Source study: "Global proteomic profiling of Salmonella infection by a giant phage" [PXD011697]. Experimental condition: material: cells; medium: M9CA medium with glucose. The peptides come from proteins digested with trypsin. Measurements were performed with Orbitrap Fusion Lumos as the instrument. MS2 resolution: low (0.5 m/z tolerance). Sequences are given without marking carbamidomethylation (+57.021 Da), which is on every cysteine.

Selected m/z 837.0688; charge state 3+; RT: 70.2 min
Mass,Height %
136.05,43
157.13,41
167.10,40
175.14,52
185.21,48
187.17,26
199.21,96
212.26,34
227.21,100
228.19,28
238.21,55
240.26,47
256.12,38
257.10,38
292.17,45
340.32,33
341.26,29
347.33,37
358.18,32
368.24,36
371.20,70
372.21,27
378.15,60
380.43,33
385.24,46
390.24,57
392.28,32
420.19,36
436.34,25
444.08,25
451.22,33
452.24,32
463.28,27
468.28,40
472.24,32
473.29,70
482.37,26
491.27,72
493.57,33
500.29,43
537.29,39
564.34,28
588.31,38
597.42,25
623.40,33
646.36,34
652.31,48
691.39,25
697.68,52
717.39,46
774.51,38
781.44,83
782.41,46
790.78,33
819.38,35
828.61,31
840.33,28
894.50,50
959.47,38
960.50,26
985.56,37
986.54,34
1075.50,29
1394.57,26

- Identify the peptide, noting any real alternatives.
  1. ILYQQQQTLPSADELEDM[+15.9949]TNR [99%]

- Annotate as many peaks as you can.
  - 136.05: imm(Y)
- 157.13: y1-H2O+
- 175.14: y1+
- 199.21: a2+
- 227.21: b2+
- 390.24: y3+ or b3+
- 500.29: b4-H2O+
- 537.29: y4+
- 646.36: b5+
- 652.31: y5+
- 697.68: y12++
- 774.51: b6+
- 781.44: y6+
- 782.41: y6+ 13C
- 894.50: y7+
- 985.56: b8-H2O+

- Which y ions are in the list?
  y1, y4, y5, y6, y7 and y12.

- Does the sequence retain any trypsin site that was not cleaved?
  No missed cleavages.

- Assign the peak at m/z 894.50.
  You are looking at y7+ at m/z 894.50, which corresponds to the last 7 residues (LEDMTNR), charge 1+.

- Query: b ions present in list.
  b2, b5 and b6.